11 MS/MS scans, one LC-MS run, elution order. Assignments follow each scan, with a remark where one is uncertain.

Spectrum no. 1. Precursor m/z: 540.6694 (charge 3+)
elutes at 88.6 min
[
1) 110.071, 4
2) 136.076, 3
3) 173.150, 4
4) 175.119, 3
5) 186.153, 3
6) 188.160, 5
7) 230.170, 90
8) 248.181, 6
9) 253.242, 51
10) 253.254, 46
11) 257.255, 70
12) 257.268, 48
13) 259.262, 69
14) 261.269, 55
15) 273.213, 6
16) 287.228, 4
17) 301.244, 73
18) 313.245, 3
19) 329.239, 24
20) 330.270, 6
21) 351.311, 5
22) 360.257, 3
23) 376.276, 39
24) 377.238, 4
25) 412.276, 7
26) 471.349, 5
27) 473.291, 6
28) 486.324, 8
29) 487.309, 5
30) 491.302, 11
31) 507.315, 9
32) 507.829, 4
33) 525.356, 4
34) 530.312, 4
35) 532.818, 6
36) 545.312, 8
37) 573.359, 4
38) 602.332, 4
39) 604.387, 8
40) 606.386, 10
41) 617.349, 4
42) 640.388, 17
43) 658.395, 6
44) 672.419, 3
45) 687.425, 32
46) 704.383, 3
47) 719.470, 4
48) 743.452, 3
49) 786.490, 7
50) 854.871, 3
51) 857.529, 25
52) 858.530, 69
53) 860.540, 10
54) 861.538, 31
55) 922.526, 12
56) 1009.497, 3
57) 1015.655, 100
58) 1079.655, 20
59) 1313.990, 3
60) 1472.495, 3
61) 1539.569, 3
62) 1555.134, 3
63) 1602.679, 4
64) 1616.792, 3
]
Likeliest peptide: K[TMT6plex]QSVSAALVMK[TMT6plex]
Estimated probability: 80%
Close rivals: [TMT6plex]-KQSVSAALVMK[TMT6plex] (10%)
Too few site-determining ions to place the modification firmly.
Assignments (top candidate): 230.170 [whole tag] | 330.270 [a1] | 376.276 [y1] | 486.324 [b2] | 507.315 [y2] | 573.359 [b3] | 606.386 [y3] | 672.419 [b4] | 719.470 [y4] | 861.538 [y6]

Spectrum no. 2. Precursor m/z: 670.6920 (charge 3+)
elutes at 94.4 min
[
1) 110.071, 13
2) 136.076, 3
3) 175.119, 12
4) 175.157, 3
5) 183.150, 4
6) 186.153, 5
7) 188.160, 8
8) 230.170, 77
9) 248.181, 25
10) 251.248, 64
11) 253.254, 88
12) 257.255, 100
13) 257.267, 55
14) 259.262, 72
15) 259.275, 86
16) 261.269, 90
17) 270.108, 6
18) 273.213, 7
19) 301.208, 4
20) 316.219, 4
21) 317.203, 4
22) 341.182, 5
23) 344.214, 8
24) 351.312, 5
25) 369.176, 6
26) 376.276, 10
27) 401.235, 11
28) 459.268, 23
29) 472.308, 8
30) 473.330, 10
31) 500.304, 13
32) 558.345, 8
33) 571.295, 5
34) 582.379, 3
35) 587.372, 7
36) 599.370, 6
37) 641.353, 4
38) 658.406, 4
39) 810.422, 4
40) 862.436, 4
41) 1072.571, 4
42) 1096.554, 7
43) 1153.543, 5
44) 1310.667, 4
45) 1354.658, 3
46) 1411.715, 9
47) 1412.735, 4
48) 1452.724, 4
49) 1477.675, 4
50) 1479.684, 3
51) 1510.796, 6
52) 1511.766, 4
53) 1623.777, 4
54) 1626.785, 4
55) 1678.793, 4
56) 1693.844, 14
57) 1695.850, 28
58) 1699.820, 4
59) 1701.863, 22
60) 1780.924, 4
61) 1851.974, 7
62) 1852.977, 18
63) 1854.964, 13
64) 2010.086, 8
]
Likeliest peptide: unidentified

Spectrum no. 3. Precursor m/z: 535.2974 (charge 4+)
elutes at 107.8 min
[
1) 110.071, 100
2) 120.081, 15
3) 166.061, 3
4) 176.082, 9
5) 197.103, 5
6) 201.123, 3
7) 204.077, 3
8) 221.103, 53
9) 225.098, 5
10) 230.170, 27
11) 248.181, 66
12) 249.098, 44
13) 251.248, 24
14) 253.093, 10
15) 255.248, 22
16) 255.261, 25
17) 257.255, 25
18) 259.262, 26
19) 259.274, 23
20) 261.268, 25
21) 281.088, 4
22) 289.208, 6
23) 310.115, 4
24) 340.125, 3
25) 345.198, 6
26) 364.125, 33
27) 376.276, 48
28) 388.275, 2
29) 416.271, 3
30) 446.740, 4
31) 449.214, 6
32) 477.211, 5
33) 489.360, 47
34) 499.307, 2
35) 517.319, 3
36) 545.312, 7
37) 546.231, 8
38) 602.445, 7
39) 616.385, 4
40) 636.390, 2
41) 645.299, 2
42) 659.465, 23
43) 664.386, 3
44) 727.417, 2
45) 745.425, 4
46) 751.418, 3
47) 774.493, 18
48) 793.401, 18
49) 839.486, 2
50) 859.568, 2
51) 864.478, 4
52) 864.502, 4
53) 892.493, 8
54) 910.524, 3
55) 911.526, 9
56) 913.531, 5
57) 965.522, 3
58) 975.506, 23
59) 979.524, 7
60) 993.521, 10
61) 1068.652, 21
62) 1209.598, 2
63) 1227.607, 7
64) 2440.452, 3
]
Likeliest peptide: [TMT6plex]-Q[Ammonia-loss]HDISVTFSHDGLLK[TMT6plex]
Estimated probability: 70%
Close rivals: other (30%)
Assignments: 110.071 [imm H] | 120.081 [imm F] | 230.170 [whole tag] | 310.115 [int. HDG] | 340.125 [int. SHD] | 376.276 [y1] | 446.740 [b6^2] | 489.360 [y2] | 602.445 [y3] | 659.465 [y4] | 664.386 [y10-H2O^2] | 774.493 [y5] | 793.401 [b5] | 965.522 [a7] | 975.506 [b7-H2O] | 993.521 [b7]

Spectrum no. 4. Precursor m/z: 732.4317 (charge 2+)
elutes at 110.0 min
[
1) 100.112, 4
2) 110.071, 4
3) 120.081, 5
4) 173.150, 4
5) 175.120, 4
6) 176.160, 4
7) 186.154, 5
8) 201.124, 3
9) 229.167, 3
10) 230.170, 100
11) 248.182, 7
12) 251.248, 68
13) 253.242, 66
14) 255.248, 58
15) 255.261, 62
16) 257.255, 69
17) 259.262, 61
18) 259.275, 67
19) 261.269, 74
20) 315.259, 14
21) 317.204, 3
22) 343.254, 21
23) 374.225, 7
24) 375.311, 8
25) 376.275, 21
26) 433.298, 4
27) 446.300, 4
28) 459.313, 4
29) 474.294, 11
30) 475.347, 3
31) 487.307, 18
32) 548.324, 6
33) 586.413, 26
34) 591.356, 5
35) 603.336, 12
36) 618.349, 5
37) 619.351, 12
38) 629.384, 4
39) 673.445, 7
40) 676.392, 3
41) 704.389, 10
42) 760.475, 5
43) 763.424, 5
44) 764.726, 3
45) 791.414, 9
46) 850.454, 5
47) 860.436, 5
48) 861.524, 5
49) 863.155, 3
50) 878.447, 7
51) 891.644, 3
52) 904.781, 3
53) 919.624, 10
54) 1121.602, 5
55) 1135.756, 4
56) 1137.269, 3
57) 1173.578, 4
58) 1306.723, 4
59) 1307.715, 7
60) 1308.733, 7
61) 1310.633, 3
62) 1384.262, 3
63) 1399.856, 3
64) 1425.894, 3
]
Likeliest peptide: [TMT6plex]-LMETSSPLK[TMT6plex]
Estimated probability: 99%
Assignments: 230.170 [whole tag] | 315.259 [a1] | 343.254 [b1] | 376.275 [y1] | 446.300 [a2] | 474.294 [b2] | 586.413 [y3] | 603.336 [b3] | 673.445 [y4] | 676.392 [a4] | 704.389 [b4] | 760.475 [y5] | 763.424 [a5] | 791.414 [b5] | 850.454 [a6] | 860.436 [b6-H2O] | 861.524 [y6] | 878.447 [b6] | 1121.602 [y8]

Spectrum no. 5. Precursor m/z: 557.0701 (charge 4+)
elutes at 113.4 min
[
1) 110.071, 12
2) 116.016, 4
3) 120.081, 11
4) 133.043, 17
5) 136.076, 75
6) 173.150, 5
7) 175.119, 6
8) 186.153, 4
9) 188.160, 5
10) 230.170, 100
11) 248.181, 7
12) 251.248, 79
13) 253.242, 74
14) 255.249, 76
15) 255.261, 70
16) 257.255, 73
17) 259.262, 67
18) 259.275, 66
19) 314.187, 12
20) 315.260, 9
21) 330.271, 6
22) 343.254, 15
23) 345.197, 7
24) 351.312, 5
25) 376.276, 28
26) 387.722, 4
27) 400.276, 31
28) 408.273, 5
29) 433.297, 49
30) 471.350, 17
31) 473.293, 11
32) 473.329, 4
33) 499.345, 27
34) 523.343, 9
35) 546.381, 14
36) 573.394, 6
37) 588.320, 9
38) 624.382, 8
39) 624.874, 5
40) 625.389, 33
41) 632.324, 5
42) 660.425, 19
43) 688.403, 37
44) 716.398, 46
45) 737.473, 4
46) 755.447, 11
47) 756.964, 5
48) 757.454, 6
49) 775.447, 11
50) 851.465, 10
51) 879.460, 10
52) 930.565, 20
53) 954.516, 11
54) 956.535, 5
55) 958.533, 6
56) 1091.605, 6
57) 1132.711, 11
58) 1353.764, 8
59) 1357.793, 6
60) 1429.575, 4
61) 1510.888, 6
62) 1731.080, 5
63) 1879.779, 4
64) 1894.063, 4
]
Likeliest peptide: [TMT6plex]-IGVGC[Carbamidomethyl]YVDK[TMT6plex]N[Deamidated]NLGK[TMT6plex]
Estimated probability: 98%
Assignments: 133.043 [imm C(cam)] | 136.076 [imm Y] | 230.170 [whole tag] | 315.260 [a1] | 343.254 [b1] | 376.276 [y1] | 400.276 [b2] | 433.297 [y2] | 471.350 [a3] | 499.345 [b3] | 546.381 [y3] | 588.320 [int. DK[TMT6plex]N[Deamidated]] | 660.425 [y4] | 688.403 [a5] | 716.398 [b5] | 775.447 [y5] | 851.465 [a6] | 879.460 [b6] | 1132.711 [y6]

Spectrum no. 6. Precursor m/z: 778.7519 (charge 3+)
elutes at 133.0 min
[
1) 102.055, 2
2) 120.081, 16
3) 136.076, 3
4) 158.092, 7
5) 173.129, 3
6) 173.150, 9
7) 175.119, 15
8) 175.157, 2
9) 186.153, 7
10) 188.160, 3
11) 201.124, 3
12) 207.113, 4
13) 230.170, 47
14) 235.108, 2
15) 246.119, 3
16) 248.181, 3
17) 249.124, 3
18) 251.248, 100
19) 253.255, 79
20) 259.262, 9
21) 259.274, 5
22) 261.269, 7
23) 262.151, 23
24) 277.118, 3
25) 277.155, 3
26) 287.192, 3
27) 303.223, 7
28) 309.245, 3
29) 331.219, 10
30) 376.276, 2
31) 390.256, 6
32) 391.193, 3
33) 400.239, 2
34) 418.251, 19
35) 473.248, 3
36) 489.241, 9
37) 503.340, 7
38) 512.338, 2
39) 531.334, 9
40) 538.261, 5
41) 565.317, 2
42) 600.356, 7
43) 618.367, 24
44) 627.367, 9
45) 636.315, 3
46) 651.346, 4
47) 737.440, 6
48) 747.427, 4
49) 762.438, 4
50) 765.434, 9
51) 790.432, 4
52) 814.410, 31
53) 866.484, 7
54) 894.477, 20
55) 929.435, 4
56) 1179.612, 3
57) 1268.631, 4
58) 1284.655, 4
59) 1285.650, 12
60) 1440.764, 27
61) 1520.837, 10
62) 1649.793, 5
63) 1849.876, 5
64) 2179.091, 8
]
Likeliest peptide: [TMT6plex]-TSISFEPGK[TMT6plex]DYLFESR
Estimated probability: 75%
Close rivals: other (25%)
Assignments: 102.055 [imm E] | 120.081 [imm F] | 136.076 [imm Y] | 158.092 [y1-NH3] | 173.129 [int. SI-CO] | 175.119 [y1] | 201.124 [int. SI] | 207.113 [int. SF-CO] | 230.170 [whole tag] | 235.108 [int. SF] | 249.124 [int. FE-CO] | 262.151 [y2] | 277.118 [int. FE] | 277.155 [int. YL] | 303.223 [a1] | 331.219 [b1] | 390.256 [a2] | 391.193 [y3] | 400.239 [b2-H2O] | 418.251 [b2] | 503.340 [a3] | 512.338 [int. PGK[TMT6plex]] | 531.334 [b3] | 538.261 [y4] | 600.356 [b4-H2O] | 618.367 [b4] | 627.367 [int. PGK[TMT6plex]D] | 651.346 [y5] | 737.440 [a5] | 747.427 [b5-H2O] | 765.434 [b5] | 790.432 [int. PGK[TMT6plex]DY] | 814.410 [y6] | 866.484 [a6] | 894.477 [b6] | 929.435 [y7] | 1440.764 [y10] | 1520.837 [b10]

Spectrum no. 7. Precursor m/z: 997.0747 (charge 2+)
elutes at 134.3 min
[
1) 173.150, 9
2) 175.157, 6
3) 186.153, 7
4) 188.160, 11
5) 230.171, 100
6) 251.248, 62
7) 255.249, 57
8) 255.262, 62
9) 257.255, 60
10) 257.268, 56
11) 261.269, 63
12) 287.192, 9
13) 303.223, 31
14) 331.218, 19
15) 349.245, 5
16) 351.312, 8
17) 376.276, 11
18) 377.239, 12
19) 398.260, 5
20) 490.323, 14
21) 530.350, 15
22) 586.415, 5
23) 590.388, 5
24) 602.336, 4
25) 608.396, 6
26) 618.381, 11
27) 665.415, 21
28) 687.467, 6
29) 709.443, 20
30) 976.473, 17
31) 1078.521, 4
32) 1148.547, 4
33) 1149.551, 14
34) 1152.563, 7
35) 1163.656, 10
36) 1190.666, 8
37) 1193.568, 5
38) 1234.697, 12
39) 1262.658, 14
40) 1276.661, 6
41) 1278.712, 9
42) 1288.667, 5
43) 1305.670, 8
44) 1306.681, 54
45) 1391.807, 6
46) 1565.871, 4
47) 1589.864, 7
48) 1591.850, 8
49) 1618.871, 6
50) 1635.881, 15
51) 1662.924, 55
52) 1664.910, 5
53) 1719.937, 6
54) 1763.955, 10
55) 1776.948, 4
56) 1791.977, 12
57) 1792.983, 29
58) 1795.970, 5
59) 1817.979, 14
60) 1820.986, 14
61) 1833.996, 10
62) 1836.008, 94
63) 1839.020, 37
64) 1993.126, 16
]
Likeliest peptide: [TMT6plex]-TPSSININLDTPIK[TMT6plex] and a sodium ion in place of a proton (+21.982 Da), position not fixed by the fragments
Estimated probability: 90%
Assignments: 230.171 [whole tag] | 303.223 [a1] | 331.218 [b1] | 376.276 [y1] | 586.415 [y3] | 602.336 [b4] | 687.467 [y4] | 1288.667 [b10-H2O] | 1306.681 [b10] | 1391.807 [y10] | 1565.871 [y12] | 1662.924 [y13] | 1993.126 [p]

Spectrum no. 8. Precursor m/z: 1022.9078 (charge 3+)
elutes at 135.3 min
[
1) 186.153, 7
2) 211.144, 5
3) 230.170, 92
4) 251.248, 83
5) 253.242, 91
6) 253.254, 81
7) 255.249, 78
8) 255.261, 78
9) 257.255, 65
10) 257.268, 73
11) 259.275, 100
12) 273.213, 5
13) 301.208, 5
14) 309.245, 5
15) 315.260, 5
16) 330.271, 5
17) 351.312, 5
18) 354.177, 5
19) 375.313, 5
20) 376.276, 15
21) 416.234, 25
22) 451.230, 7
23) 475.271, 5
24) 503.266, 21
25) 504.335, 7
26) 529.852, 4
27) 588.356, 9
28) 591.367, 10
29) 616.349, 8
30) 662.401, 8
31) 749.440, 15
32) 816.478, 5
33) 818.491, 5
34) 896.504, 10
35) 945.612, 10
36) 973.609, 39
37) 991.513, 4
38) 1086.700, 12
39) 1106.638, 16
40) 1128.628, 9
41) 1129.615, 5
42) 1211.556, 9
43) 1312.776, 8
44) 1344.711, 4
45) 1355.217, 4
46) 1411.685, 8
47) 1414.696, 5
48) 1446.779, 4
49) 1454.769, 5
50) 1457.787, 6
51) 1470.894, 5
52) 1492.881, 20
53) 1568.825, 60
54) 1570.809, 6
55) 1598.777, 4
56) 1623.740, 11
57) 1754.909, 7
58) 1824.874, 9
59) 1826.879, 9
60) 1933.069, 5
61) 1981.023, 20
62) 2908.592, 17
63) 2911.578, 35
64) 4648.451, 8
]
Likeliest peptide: unidentified

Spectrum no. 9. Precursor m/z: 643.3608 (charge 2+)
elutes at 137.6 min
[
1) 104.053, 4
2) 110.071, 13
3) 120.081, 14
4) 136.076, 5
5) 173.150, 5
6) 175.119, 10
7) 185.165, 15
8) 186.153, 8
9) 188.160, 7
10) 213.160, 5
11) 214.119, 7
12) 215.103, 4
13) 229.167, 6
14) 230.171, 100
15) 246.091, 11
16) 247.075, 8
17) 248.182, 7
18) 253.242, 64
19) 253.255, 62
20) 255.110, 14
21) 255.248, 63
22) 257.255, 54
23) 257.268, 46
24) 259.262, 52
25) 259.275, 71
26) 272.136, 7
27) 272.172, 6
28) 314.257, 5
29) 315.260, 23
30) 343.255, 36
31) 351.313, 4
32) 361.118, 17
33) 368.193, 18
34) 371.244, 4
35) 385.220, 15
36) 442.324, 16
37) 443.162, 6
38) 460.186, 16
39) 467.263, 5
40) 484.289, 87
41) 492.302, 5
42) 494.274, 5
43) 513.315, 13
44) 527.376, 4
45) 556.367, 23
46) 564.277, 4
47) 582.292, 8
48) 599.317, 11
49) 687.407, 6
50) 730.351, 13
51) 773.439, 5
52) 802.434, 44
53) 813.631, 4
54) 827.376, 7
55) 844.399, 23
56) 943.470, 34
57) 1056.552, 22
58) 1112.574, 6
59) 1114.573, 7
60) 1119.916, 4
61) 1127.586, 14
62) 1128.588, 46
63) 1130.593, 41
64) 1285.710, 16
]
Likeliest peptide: [TMT6plex]-LVNMDVLN[Ammonia-loss]R
Estimated probability: 75%
Close rivals: other (25%)
Assignments: 104.053 [imm M] | 175.119 [y1] | 230.171 [whole tag] | 255.110 [y2-NH3] | 272.136 [y2] | 315.260 [a1] | 343.255 [b1] | 361.118 [int. NMD] | 368.193 [y3-NH3] | 385.220 [y3] | 442.324 [b2] | 460.186 [int. VNMD] | 467.263 [y4-NH3] | 484.289 [y4] | 556.367 [b3] | 582.292 [y5-NH3] | 599.317 [y5] | 687.407 [b4] | 730.351 [y6] | 802.434 [b5] | 827.376 [y7-NH3] | 844.399 [y7] | 943.470 [y8] | 1285.710 [p]

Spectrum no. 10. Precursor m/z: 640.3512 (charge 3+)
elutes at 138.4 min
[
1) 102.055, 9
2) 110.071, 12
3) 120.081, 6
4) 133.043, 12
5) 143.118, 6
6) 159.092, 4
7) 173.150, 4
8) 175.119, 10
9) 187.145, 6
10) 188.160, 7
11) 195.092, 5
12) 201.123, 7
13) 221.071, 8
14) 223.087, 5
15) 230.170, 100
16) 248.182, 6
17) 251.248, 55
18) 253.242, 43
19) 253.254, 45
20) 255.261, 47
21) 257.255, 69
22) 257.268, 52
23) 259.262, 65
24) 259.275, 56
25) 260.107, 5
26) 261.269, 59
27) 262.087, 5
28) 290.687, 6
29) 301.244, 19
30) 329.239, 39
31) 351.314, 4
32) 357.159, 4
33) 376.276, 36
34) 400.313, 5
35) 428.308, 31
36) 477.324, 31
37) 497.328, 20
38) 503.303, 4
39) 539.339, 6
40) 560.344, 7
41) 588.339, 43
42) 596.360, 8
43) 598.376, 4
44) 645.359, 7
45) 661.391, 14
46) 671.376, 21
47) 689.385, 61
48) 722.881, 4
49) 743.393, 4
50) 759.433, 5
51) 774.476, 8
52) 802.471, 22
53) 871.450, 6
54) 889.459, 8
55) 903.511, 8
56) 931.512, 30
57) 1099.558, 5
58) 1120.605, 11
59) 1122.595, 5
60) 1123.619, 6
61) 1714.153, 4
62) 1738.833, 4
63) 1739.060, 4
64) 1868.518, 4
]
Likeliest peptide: [TMT6plex]-VVC[Carbamidomethyl]TIEVEN[Ammonia-loss]WTK[TMT6plex]
Estimated probability: 75%
Close rivals: other (25%)
Assignments: 102.055 [imm E] | 133.043 [imm C(cam)] | 159.092 [imm W] | 230.170 [whole tag] | 301.244 [a1] | 329.239 [b1] | 376.276 [y1] | 400.313 [a2] | 428.308 [b2] | 477.324 [y2] | 560.344 [a3] | 588.339 [b3] | 661.391 [a4] | 671.376 [b4-H2O] | 689.385 [b4] | 743.393 [y4-NH3] | 774.476 [a5] | 802.471 [b5] | 871.450 [y5-H2O] | 889.459 [y5] | 931.512 [b6] | 1099.558 [y7-H2O]

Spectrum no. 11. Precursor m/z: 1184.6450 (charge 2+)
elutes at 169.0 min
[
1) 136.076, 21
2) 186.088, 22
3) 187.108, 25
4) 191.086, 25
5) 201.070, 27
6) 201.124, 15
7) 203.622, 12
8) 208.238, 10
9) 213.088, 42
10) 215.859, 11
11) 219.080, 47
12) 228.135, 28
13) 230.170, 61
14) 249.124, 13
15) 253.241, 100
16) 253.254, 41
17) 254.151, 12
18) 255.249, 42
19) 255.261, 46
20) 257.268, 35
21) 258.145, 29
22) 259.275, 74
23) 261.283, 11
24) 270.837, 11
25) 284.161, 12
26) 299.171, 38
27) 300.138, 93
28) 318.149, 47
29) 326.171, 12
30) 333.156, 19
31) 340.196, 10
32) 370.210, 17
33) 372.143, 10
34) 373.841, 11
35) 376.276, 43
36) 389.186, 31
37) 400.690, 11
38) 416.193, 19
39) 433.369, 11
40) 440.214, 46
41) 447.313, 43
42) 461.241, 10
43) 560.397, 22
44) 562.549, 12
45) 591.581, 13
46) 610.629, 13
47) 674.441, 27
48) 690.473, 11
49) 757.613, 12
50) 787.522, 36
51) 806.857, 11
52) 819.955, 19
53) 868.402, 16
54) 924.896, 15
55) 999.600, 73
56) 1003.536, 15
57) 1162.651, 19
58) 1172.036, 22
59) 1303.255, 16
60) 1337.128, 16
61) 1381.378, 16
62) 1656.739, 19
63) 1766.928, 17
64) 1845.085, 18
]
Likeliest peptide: MSVAINAFTVTAYPDINIAK[TMT6plex]
Estimated probability: 99%
Organism: Mytilus galloprovincialis
Assignments: 136.076 [imm Y] | 191.086 [a2] | 201.070 [b2-H2O] | 219.080 [b2] | 230.170 [whole tag] | 258.145 [int. SVA] | 299.171 [int. AIN] | 300.138 [b3-H2O] | 318.149 [b3] | 326.171 [int. PDI] | 333.156 [int. NAF] | 370.210 [int. AINA] | 376.276 [y1] | 389.186 [b4] | 440.214 [int. PDIN] | 447.313 [y2] | 560.397 [y3] | 674.441 [y4] | 787.522 [y5] | 999.600 [y7]

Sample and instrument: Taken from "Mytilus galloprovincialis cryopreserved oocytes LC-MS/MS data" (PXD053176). The sample under study is from Mytilus galloprovincialis. Sample conditions: material: oocytes; multiplexed conditions: seawater control, DMSO 1.5 M, ethylene glycol 1.5 M, each cryoprotectant with flash freezing or monitored slow freezing; fraction: 6. Peptides were generated by digestion with trypsin. Spectra from LTQ Orbitrap Elite.